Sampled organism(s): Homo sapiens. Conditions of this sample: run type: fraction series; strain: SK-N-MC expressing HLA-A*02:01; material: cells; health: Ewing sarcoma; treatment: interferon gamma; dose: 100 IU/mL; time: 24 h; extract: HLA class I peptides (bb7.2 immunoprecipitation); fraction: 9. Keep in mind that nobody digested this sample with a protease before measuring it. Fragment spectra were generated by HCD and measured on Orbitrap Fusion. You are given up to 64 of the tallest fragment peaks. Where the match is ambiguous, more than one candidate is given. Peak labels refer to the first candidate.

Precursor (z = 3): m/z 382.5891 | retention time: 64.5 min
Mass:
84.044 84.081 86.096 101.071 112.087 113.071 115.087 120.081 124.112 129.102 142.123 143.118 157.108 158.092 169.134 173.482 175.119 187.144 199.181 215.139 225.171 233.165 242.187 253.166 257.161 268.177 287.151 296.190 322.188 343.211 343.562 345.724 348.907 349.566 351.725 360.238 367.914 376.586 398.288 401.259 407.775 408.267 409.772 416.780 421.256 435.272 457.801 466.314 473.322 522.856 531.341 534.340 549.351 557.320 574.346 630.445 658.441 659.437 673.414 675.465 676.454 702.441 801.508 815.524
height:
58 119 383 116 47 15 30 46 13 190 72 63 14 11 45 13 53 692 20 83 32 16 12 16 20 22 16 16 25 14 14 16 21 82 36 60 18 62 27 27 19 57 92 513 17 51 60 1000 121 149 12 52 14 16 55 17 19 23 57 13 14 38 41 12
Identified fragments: 84.081 -> imm(K-NH3), 86.096 -> imm(L/I), 112.087 -> imm(R-NH3), 120.081 -> imm(F), 187.144 -> a2, 215.139 -> b2, 242.187 -> int(LK), 257.161 -> y2-NH3, 345.724 -> y5^2, 348.907 -> y8^3, 376.586 -> prec-H2O^3, 398.288 -> int(LKR), 401.259 -> y6-NH3^2, 409.772 -> y6^2, 421.256 -> y3, 457.801 -> y7-NH3^2, 466.314 -> y7^2, 522.856 -> y8^2, 534.340 -> y4, 673.414 -> y5-NH3, 801.508 -> y6-NH3
Suggested sequence: TILKRLFRV - 99%
Formula: C54H96N16O11
Error: +0.9 ppm
Intensity explained: 59%
Backbone bonds with an ion: 6 of 8